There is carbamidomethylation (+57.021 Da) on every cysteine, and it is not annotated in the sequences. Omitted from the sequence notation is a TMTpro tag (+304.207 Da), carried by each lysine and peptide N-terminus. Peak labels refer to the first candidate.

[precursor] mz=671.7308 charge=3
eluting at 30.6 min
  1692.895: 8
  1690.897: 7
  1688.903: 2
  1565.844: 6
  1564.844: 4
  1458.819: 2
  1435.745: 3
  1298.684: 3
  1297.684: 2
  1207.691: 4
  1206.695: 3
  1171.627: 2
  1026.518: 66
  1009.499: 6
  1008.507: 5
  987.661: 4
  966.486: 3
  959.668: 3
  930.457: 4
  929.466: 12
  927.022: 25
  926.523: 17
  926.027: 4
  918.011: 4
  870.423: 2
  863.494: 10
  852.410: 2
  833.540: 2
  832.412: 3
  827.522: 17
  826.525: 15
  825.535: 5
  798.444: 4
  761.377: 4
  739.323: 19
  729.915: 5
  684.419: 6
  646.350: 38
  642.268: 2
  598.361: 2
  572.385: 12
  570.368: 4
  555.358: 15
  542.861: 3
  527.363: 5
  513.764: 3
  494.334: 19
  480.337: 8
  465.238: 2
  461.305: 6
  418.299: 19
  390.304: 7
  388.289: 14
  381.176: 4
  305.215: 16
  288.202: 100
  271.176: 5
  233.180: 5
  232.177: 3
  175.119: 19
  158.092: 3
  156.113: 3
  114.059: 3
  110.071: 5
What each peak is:
y1: 175.119
y2: 288.202
y6: 646.350
y7: 761.377
y8: 832.412
y9: 929.466
y9++: 465.238
y10: 1026.518
y10++: 513.764
y11: 1458.819
y11++: 729.915
y12++: 798.444
b1: 418.299
b2: 555.358
b3: 987.661
b3++: 494.334
b4++: 542.861
b7++: 684.419
b11++: 863.494
y1-NH3: 158.092
y2-NH3: 271.176
y10-H2O: 1008.507
y10-NH3: 1009.499
a1: 390.304
a2: 527.363
a3: 959.668
PPAD internal: 381.176
HK internal: 570.368
imm H: 110.071
cleaved tag: 305.215
Plausible peptides:
- LHKPPADSGVDLR - very high
PTMs: only the fixed ones
Molecular formula: C77[13C]14H151N21[15N]4O25
Monoisotopic mass: 2012.1664 Da
Precursor error: +2.1 ppm
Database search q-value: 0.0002
Source protein: Monocarboxylate transporter 4 (SLC16A3, O15427)
Position in protein: 429-441

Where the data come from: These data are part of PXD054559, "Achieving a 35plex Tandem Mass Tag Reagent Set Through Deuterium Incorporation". The sample originates from Homo sapiens. Recorded for this sample: material: cells. Digest: trypsin. Spectra were acquired by HCD fragmentation.